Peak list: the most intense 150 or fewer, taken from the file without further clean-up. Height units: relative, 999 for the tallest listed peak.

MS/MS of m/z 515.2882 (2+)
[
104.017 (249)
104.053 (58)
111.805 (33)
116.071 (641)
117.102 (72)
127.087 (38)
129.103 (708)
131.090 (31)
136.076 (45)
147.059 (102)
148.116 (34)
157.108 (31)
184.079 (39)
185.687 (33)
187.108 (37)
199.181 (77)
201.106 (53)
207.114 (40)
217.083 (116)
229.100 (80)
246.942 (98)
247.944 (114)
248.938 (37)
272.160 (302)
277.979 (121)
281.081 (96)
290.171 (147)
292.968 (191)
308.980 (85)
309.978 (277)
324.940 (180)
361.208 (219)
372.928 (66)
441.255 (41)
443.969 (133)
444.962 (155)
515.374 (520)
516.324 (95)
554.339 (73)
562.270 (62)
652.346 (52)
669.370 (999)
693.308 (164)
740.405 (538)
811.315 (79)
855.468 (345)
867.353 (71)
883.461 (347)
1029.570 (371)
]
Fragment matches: 290.171 y2 | 361.208 y3 | 441.255 b4 | 554.339 b5 | 669.370 b6 | 740.405 b7 | 883.461 b8 | 129.103 y1-H2O | 272.160 y2-H2O | 652.346 b6-NH3 | 855.468 a8 | 1029.570 parent
Candidates, best first:
1) RLGNLDAE[Methyl]K (confidence 0.90)
PTMs: methylation on E8 | Formula: C43H76N14O15 | Calculated monoisotopic mass: 1028.5615 Da | Backbone bonds with an ion: 5 of 8

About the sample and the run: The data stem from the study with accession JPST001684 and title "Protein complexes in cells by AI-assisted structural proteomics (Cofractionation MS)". Sample origin: Bacillus subtilis subsp. subtilis str. 168. Sample details: strain: 168. Peptides were produced with trypsin as the protease. These spectra were measured on Q Exactive.